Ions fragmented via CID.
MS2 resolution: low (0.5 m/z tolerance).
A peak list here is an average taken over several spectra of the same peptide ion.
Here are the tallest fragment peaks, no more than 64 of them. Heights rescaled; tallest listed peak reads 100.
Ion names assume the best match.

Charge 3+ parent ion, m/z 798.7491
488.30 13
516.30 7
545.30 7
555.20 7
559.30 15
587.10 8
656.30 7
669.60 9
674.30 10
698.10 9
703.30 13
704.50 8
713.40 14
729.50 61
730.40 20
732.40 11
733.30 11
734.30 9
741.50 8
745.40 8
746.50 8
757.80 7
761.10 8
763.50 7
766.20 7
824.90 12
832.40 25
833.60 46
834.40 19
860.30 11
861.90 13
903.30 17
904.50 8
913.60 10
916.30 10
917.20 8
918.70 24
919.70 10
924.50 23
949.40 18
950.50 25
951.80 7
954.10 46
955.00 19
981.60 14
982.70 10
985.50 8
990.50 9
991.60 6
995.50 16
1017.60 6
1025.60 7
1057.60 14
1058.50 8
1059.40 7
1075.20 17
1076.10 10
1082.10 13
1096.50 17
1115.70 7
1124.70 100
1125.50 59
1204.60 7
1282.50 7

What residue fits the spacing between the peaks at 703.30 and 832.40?
They sit 129.10 apart, and that matches glutamate (E) (residue mass 129.04).

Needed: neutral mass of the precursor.
The calculation (m/z − 1.00728) × 3 returns 2393.225 Da.

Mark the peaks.
488.30 (y4) | 559.30 (y5 +A) | 729.50 (y7 +GI) | 913.60 (y9 +IA) | 1057.60 (y11 +GS) | 1204.60 (y12 +M[Oxidation]) | 746.50 (y15(2+) +SSL) | 703.30 (b6) | 832.40 (b7 +E) | 990.50 (b9 +AS) | 669.60 (b12(2+) +SLM[Oxidation]) | 698.10 (b13(2+) +G) | 741.50 (b14(2+) +S) | 833.60 (b16(2+) +IA) | 861.90 (b17(2+) +G) | 918.70 (b18(2+) +I) | 954.10 (b19(2+) +A) | 1075.20 (b21(2+) +EL) | 1124.70 (b22(2+) +V) | 732.40 (b14-H2O(2+)) | 1115.70 (b22-H2O(2+)) | 903.30 (y18(2+) or b8) | 730.40 (y7+i) | 991.60 (b9+i) | 1058.50 (y11+i)

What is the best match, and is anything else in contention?
VVM[Oxidation]M[Oxidation]PLEASSLM[Oxidation]GSIAGIAELVK
Assignment confidence: 99%

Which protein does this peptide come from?
Protein QmcA (qmcA, P0AA53), residues 274 to 296.

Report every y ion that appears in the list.
y4, y5, y7, y9, y11, y12 and y15.